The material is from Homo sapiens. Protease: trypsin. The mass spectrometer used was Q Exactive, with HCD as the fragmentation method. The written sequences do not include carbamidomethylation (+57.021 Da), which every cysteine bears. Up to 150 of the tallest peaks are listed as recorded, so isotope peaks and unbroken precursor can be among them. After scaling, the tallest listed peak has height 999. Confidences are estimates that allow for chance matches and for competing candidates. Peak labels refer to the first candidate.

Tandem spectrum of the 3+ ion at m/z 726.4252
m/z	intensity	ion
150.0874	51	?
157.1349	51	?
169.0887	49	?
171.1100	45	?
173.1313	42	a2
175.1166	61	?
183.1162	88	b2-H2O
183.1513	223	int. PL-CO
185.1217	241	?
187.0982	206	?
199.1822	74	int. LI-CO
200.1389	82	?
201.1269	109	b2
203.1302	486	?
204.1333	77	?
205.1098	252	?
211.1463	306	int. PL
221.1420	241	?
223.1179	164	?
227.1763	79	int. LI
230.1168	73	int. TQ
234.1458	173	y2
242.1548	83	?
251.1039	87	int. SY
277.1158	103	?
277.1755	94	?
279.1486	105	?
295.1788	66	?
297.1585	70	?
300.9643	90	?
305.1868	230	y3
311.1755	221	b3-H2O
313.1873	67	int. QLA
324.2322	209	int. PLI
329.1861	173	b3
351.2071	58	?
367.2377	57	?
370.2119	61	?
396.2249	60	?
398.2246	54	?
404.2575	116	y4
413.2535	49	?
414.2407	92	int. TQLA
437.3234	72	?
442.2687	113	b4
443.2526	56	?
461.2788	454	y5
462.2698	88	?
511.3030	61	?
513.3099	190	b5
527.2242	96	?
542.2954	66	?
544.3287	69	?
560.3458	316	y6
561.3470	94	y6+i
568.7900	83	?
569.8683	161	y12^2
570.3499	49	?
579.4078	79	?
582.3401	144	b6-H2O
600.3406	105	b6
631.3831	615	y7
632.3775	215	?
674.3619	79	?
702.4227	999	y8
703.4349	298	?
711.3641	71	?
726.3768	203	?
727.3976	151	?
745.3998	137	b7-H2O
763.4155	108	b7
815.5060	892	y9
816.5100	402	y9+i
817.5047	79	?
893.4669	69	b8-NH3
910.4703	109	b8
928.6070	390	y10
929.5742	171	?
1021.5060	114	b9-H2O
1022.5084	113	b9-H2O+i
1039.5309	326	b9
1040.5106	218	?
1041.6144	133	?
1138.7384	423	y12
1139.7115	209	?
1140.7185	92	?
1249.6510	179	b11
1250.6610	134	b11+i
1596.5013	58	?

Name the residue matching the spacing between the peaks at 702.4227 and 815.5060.
The difference is 113.0833, which corresponds to leucine or isoleucine (L/I), residue mass 113.0841.

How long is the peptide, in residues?
21 amino acid residues.

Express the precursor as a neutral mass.
The calculation (m/z − 1.00728) × 3 returns 2176.254 Da.

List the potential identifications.
VTQLASYFEPLILAAVGVASK (99%)

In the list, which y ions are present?
y2, y3, y4, y5, y6, y7, y8, y9, y10 and y12.